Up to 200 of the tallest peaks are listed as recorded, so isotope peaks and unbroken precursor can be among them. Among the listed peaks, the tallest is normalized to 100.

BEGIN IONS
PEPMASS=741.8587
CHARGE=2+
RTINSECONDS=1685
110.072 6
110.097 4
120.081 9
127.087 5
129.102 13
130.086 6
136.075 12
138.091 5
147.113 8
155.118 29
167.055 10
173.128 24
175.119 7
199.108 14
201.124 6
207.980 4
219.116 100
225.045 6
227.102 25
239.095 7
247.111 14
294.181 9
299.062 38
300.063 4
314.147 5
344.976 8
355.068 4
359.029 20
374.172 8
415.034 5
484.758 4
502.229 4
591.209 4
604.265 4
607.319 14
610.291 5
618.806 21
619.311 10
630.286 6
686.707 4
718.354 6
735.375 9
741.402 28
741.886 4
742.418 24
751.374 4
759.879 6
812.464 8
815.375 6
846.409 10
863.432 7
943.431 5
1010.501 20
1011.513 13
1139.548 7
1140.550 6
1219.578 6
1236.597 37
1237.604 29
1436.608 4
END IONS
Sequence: M[Oxidation]VPEFQQGQQFK
Match confidence: high
Modified residues: oxidation on M1
Calculated mass: 1481.6973 Da
Error: +3.7 ppm
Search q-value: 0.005
Cleavage: one end was not made by the enzyme
Residues the ladder does not order: M1-V2, G8-Q10
Peaks accounted for: 120.081 = imm F | 129.102 = y1-H2O+ | 130.086 = y1-NH3+ | 147.113 = y1+ | 199.108 = int PE-CO | 219.116 = a2+ | 227.102 = int PE | 247.111 = b2+ | 294.181 = y2+ | 314.147 = int QQG | 374.172 = int PEF | 502.229 = int PEFQ | 607.319 = y5+ | 610.291 = y10-NH3++ | 618.806 = y10++ | 619.311 = y10++ M+1 | 630.286 = int PEFQQ | 718.354 = y6-NH3+ | 735.375 = y6+ | 846.409 = y7-NH3+ | 863.432 = y7+ | 1010.501 = y8+ | 1011.513 = y8+ M+1 | 1139.548 = y9+ | 1140.550 = y9+ M+1 | 1219.578 = y10-NH3+ | 1236.597 = y10+ | 1237.604 = y10+ M+1

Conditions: Peptides were generated by digestion with trypsin. MS instrument: Q Exactive | fragmentation: HCD.